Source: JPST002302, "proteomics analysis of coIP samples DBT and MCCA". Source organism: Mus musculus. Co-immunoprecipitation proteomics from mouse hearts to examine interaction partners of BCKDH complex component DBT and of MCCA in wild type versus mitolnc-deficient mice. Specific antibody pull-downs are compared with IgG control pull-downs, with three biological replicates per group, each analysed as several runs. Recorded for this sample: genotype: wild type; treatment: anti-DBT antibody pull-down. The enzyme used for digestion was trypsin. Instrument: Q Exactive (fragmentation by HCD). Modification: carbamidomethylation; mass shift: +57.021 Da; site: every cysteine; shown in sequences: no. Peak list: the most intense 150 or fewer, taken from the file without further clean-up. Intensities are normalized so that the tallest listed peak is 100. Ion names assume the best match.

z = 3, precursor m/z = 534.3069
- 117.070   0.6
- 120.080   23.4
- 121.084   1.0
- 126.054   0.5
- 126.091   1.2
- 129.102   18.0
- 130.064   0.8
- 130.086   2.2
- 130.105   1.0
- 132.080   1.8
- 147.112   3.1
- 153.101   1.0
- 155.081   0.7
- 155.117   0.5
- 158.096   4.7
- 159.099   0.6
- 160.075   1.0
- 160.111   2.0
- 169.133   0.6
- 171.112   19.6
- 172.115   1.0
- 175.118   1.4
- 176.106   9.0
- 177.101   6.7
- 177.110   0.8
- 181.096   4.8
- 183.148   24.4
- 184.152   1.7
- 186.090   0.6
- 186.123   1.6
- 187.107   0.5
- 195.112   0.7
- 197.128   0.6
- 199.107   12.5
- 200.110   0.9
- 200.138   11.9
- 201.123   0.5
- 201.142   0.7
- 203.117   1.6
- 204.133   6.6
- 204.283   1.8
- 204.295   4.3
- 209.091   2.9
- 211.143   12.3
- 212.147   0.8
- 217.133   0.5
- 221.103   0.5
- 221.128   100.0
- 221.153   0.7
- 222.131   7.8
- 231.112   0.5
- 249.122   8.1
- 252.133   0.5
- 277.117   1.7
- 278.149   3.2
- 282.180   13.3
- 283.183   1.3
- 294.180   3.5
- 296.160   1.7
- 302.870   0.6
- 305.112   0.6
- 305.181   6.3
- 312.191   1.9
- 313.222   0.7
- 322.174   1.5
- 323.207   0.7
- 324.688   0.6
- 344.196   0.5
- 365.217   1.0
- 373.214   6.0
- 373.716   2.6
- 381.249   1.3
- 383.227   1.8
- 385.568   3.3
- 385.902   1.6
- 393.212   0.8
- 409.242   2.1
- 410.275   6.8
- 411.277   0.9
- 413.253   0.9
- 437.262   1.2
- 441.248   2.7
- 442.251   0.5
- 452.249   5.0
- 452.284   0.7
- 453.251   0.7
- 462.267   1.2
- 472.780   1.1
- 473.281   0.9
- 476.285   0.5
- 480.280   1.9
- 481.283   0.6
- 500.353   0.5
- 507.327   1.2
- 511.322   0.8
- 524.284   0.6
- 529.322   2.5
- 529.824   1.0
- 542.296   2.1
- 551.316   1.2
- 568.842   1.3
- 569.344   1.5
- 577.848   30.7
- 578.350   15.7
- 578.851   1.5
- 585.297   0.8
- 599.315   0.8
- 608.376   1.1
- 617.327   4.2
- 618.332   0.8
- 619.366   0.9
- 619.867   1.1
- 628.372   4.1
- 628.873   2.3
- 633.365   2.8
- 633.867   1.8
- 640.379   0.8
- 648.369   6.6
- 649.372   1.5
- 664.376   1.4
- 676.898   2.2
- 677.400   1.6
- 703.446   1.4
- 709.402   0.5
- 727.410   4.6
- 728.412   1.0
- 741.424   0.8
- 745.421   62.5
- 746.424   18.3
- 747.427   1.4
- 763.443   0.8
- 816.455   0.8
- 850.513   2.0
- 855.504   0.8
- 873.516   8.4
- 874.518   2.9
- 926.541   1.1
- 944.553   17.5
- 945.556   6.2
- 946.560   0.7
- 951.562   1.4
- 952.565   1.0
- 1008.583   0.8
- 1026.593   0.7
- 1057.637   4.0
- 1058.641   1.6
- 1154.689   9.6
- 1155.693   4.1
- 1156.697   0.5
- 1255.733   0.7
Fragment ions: 120.08 [imm F], 121.08 [imm F 13C], 129.10 [y1-H2O+], 130.09 [y1-NH3+], 130.11 [y1-H2O+ 13C], 147.11 [y1+], 169.13 [int. PV-CO], 171.11 [int. PT-CO], 172.12 [int. PT-CO 13C], 181.10 [int. PT-H2O], 183.15 [int. PI-CO], 184.15 [int. PI-CO 13C], 186.12 [y2-H2O+], 187.11 [y2-NH3+], 195.11 [int. PP], 197.13 [int. PV], 199.11 [int. PT], 200.11 [int. PT 13C], 200.14 [int. AK], 201.14 [int. AK 13C], 204.13 [y2+], 211.14 [int. PI], 212.15 [int. PI 13C], 221.13 [a2+], 222.13 [a2+ 13C], 231.11 [b2-H2O+], 249.12 [b2+], 278.15 [int. PTP-H2O], 282.18 [int. PIA], 283.18 [int. PIA 13C], 294.18 [int. PPV], 296.16 [int. PTP], 305.18 [y3+], 312.19 [int. TPI], 313.22 [int. IAK], 323.21 [int. KPP], 324.69 [y6++], 344.20 [int. PVF], 373.21 [y7++], 373.72 [y7++ 13C], 383.23 [int. TPIA], 409.24 [int. PTPI], 410.28 [int. PIAK], 411.28 [int. PIAK 13C], 437.26 [y8++], 441.25 [int. PPVF], 442.25 [int. PPVF 13C], 452.25 [y4+], 453.25 [y4+ 13C], 472.78 [y9++], 473.28 [y9++ 13C], 480.28 [int. PTPIA], 481.28 [int. PTPIA 13C], 507.33 [int. PIAKP], 529.32 [y10++], 529.82 [y10++ 13C], 542.30 [int. PPVFT], 551.32 [y5+], 568.84 [y11-H2O++], 569.34 [y11-H2O++ 13C], 577.85 [y11++], 578.35 [y11++ 13C], 578.85 [y11++ 13C2], 599.32 [int. PPVFTG], 608.38 [int. PTPIAK], 619.37 [y12-H2O++], 619.87 [y12-H2O++ 13C], 628.37 [y12++], 628.87 [y12++ 13C], 648.37 [y6+], 649.37 [y6+ 13C], 676.90 [y13++], 677.40 [y13++ 13C], 727.41 [y7-H2O+], 728.41 [y7-H2O+ 13C], 741.42 [y14-H2O++], 745.42 [y7+], 746.42 [y7+ 13C], 747.43 [y7+ 13C2], 855.50 [y8-H2O+], 873.52 [y8+], 874.52 [y8+ 13C], 926.54 [y9-H2O+], 944.55 [y9+], 945.56 [y9+ 13C], 946.56 [y9+ 13C2], 1057.64 [y10+], 1058.64 [y10+ 13C], 1154.69 [y11+], 1155.69 [y11+ 13C], 1156.70 [y11+ 13C2], 1255.73 [y12+]
Best match: TFPTPIAKPPVFTGK
Certainty: confident
Modified residues: none; Formula: C78H121N17O19; Calculated mass: 1599.9025 Da; Precursor error: -2.2 ppm; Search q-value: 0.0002; Protein match: Lipoamide acyltransferase component of branched-chain alpha-keto acid dehydrogenase complex, mitochondrial (Dbt, P53395); Protein positions: 236-250; Precursor neutral mass: 1599.899 Da